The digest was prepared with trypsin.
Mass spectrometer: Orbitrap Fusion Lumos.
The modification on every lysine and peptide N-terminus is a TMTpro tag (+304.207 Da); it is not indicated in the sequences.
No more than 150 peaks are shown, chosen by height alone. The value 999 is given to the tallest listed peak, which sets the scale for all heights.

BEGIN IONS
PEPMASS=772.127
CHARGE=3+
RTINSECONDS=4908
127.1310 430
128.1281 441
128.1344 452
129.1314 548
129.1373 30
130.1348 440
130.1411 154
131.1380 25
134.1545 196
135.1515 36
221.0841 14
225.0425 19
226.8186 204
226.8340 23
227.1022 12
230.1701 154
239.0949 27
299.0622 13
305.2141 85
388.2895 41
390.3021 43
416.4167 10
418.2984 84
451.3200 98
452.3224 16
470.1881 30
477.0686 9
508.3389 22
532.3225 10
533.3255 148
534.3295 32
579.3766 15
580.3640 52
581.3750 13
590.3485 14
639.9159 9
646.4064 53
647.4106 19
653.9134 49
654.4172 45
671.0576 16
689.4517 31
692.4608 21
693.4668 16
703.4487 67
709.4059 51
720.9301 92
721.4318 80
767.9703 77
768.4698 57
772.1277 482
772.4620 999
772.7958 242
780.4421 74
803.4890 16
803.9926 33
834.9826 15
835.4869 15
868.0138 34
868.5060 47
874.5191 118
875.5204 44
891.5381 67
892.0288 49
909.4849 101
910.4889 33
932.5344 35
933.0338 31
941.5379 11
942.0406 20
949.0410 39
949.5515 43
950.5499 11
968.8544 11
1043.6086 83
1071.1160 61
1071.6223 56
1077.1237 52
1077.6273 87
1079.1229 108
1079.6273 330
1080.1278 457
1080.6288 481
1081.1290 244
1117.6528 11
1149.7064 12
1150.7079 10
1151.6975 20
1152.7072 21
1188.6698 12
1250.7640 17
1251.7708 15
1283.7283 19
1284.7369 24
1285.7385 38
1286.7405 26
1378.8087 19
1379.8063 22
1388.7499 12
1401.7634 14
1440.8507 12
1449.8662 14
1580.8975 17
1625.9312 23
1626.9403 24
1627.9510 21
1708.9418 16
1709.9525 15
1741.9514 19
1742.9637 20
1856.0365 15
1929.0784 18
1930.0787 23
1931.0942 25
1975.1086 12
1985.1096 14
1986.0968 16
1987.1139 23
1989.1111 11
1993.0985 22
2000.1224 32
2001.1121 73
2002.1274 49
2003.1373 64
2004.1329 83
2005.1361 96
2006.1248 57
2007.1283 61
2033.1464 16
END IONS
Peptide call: IDLLDKVEAEEK
Probability: 99%
Modifications: only the fixed ones; Matched intensity: 60%; Observed mass: 2313.359 Da
Marked peaks: reporter = 127.13; reporter = 128.13; reporter = 128.13; reporter = 129.13; reporter = 129.14; reporter = 130.13; reporter = 130.14; reporter = 131.14; reporter = 134.15; reporter = 135.15; intact tag = 305.21; a1 = 390.30; b1 = 418.30; y1 = 451.32; y1 isotope = 452.32; b2 = 533.33; b2 isotope = 534.33; y2 = 580.36; b3 = 646.41; b3 isotope = 647.41; b6^2+ = 653.91; b6^2+ isotope = 654.42; b7^2+ = 703.45; y3 = 709.41; y7^2+ = 720.93; y7^2+ isotope = 721.43; b8^2+ = 767.97; b8^2+ isotope = 768.47; precursor^3+ = 772.13; precursor^3+ isotope = 772.46; precursor^3+ 2nd isotope = 772.80; y4 = 780.44; b9^2+ = 803.49; y9^2+ = 834.98; y9^2+ isotope = 835.49; b10^2+ = 868.01; b5 = 874.52; b5 isotope = 875.52; y5 = 909.48; y5 isotope = 910.49; b11^2+ = 932.53; b11^2+ isotope = 933.03; y11^2+ = 949.04; y7 = 1440.85